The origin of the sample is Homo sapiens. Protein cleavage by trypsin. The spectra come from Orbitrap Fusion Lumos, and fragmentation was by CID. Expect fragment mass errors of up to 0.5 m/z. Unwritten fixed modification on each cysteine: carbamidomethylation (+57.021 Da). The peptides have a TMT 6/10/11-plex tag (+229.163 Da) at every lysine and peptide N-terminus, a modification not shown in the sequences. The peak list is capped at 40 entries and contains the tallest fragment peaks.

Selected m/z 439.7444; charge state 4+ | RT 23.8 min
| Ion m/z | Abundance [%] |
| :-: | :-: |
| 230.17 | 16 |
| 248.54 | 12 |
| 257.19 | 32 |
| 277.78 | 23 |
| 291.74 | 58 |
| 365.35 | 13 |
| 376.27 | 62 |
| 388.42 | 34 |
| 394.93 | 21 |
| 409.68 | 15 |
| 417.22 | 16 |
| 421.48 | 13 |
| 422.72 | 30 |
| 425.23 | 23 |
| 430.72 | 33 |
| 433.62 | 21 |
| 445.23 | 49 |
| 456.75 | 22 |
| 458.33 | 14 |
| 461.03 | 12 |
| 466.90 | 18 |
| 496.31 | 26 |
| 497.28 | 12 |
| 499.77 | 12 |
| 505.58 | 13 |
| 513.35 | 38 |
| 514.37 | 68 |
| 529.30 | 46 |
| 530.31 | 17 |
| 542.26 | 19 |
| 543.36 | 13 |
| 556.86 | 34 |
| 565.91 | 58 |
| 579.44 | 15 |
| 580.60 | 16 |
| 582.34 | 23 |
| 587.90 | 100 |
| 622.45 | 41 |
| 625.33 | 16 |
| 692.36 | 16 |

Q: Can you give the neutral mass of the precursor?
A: That works out to 1754.948 Da: (m/z − 1.00728) × 4.

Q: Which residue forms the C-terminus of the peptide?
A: The residue is lysine (K).

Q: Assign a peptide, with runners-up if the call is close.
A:
1. SGAHFDATNLHK 0.99

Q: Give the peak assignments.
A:
376.27  y1
513.35  y2
257.19  y2++
421.48  y5++
456.75  y6++
514.37  y7++
587.90  y8++
692.36  y10++
445.23  b3
582.34  b4
291.74  b4++
365.35  b5++
422.72  b6++
458.33  b7++
565.91  b9++
622.45  b10++
496.31  y2-NH3
417.22  a3

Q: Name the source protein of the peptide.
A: Protein fem-1 homolog C (FEM1C, Q96JP0), residues 550 to 561.

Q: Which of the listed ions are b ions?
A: b3, b4, b5, b6, b7, b9 and b10.

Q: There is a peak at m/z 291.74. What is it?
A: At m/z 291.74 the ion is b4++, which denotes the first 4 residues (SGAH), charge 2+.

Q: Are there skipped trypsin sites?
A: Count: 0.